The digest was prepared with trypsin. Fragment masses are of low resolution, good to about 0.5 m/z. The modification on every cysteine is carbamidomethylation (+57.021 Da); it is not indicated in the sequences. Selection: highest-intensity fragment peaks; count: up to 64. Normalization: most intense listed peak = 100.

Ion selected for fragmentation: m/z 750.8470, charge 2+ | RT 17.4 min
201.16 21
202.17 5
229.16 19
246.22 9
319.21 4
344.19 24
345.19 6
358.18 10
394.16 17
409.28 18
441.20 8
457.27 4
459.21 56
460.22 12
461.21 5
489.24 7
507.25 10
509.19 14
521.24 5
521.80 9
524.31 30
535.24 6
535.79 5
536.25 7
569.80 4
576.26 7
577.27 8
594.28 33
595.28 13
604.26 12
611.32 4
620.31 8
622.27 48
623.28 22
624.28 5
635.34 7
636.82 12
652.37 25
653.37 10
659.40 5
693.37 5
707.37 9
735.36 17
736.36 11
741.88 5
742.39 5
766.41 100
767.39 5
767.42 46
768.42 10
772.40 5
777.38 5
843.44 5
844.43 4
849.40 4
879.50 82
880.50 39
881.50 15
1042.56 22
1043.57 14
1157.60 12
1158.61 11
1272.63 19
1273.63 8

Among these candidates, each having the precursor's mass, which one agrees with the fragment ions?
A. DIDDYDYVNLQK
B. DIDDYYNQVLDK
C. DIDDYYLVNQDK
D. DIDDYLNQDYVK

The answer is D. b and y ions matched: 11 for A, 11 for B, 11 for C and 18 for D.

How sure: 0.99
Annotation: {"201.16": "a2", "229.16": "b2", "246.22": "y2", "344.19": "b3", "409.28": "y3", "441.20": "b4-H2O", "459.21": "b4", "460.22": "b4 13C", "507.25": "y4-NH3", "521.80": "y8(2+)", "524.31": "y4", "594.28": "a5", "604.26": "b5-H2O", "622.27": "b5", "623.28": "b5 13C", "635.34": "y5-NH3", "636.82": "y10(2+)", "652.37": "y5", "653.37": "y5 13C", "693.37": "y11(2+)", "707.37": "a6", "735.36": "b6", "741.88": "p-H2O(2+)", "766.41": "y6", "767.39": "y6 13C", "849.40": "b7", "879.50": "y7", "880.50": "y7 13C", "1042.56": "y8", "1043.57": "y8 13C", "1157.60": "y9", "1158.61": "y9 13C", "1272.63": "y10", "1273.63": "y10 13C"}